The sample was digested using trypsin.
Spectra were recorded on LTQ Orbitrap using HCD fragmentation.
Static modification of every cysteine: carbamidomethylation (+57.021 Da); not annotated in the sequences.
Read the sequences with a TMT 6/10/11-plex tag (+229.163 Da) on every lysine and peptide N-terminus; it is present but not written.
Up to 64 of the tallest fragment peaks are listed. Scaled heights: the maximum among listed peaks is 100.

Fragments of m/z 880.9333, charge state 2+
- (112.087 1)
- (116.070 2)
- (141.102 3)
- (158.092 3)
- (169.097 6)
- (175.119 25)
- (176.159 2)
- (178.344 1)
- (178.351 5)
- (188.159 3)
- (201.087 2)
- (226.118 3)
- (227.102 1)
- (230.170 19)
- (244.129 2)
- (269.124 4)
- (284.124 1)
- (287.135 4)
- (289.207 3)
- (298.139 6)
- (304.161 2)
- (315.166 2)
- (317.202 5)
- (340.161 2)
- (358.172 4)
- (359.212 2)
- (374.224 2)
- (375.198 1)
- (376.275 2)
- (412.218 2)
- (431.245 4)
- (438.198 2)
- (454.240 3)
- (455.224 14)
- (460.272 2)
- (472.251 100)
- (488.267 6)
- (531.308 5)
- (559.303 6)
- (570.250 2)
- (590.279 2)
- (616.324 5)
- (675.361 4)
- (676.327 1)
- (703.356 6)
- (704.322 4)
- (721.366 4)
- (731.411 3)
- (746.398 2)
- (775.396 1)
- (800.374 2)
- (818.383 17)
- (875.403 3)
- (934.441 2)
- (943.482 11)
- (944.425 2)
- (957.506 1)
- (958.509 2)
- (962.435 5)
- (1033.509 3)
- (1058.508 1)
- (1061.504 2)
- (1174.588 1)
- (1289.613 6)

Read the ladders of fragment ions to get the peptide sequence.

The precursor appears at m/z 880.9333 with charge 2+; its neutral mass is 1759.852 Da.

y series, read from the C-terminus, starting from water plus a proton (19.018):
y1 175.119: +156.101 = R
y2 304.161: +129.042 = E
y3 375.198: +71.037 = A
y4 472.251: +97.053 = P
y(n) 943.482: +471.231 = a gap (residues unknown)
y(n) 1058.508: +115.026 = perhaps D
Step from the final y ion to the whole peptide (MH+): 702.35 = a gap (residues unknown)

Here is the b series, read from the N-terminus and starting from a proton (1.007):
b1 317.202: +316.195 = S with the terminal +229.16
b2 374.224: +57.022 = G
b3 431.245: +57.021 = G
b4 488.267: +57.022 = G
b5 559.303: +71.036 = A
b6 616.324: +57.021 = G
b7 703.356: +87.032 = S
b8 818.383: +115.027 = perhaps D
b9 875.403: +57.020 = G
b10 962.435: +87.032 = S
b11 1061.504: +99.069 = V
b12 1174.588: +113.084 = L/I
b13 1289.613: +115.025 = D

Result: SGGGAGS<gap 115.027>GSVLDPAER, incomplete where a mass is shown. L = Leu or Ile.

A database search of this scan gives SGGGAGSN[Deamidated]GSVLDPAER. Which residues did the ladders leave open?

Gap 115.027 -> N[Deamidated] (115.027)
Peptide mass: 1759.854 Da (calculated).

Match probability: 99%
What each peak is:
Imm-R-NH3 112.09
PA-CO internal 141.10
y1-NH3 158.09
PA internal 169.10
y1 175.12
AE internal 201.09
GSV-H2O internal 226.12
tag ion 230.17
GSV internal 244.13
DPA internal 284.12
y2-NH3 287.14
a1 289.21
PAE internal 298.14
y2 304.16
b1 317.20
y3-NH3 358.17
b2 374.22
y3 375.20
b3 431.25
y4-H2O 454.24
y4-NH3 455.22
a4 460.27
y4 472.25
b4 488.27
a5 531.31
b5 559.30
y5-NH3 570.25
b6 616.32
a7 675.36
b7 703.36
b8-H2O 800.37
b8 818.38
b9 875.40
a10 934.44
y9 943.48
b10-H2O 944.43
b10 962.44
a11 1033.51
y10 1058.51
b11 1061.50
b12 1174.59
b13 1289.61